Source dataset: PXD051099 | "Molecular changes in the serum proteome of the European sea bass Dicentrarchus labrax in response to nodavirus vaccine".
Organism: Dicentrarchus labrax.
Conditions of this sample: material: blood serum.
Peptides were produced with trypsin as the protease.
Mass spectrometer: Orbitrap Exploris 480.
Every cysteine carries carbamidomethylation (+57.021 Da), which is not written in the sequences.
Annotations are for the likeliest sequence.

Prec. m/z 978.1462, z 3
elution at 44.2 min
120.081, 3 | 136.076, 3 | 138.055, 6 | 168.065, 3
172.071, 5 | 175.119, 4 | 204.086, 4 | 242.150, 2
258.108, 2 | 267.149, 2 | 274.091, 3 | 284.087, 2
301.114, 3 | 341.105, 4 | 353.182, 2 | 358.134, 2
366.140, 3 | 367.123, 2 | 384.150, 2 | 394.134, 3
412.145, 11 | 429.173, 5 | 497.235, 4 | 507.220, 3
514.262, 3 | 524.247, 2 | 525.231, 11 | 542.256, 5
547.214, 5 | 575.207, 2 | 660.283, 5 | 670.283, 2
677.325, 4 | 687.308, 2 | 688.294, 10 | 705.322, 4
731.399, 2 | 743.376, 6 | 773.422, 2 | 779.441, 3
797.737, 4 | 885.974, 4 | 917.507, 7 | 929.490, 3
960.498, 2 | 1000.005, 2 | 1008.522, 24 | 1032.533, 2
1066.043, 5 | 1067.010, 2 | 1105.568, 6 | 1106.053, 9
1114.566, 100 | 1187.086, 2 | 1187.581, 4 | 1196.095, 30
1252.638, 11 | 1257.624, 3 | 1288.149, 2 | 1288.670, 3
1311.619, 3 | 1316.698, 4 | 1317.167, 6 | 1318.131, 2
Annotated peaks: 136.076 -> imm(Y) | 172.071 -> b2 | 175.119 -> y1 | 242.150 -> int GAL | 258.108 -> int EGA | 284.087 -> b3-17 | 301.114 -> b3 | 341.105 -> b4-17 | 358.134 -> b4 | 412.145 -> b5-17 | 429.173 -> b5 | 514.262 -> a6 | 524.247 -> b6-18 | 525.231 -> b6-17 | 542.256 -> b6 | 677.325 -> a7 | 687.308 -> b7-18 | 688.294 -> b7-17 | 705.322 -> b7 | 731.399 -> y7 | 885.974 -> y16^2 | 917.507 -> y9 | 929.490 -> y17^2 | 1000.005 -> y19-17^2 | 1008.522 -> y19^2 | 1032.533 -> y10 | 1066.043 -> y20^2 | 1105.568 -> y21-18^2 | 1106.053 -> y21-17^2 | 1114.566 -> y21^2 | 1187.086 -> y22-18^2 | 1187.581 -> y22-17^2 | 1196.095 -> y22^2 | 1252.638 -> y23^2 | 1288.149 -> y24^2
Assignment: GNEGALYPDGTSPELKRDDSVAPSTTVR 0.99
Theoretical neutral mass: 2931.4210 Da
Error: -1.4 ppm
Explained intensity: 76%
Bonds covered: 14 of 27
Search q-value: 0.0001
Organism: Dicentrarchus labrax
Measured neutral mass: 2931.417 Da
Residues whose order the peaks leave open: G1-N2, G10-T11, P13-D18, S20-V21, A22-V27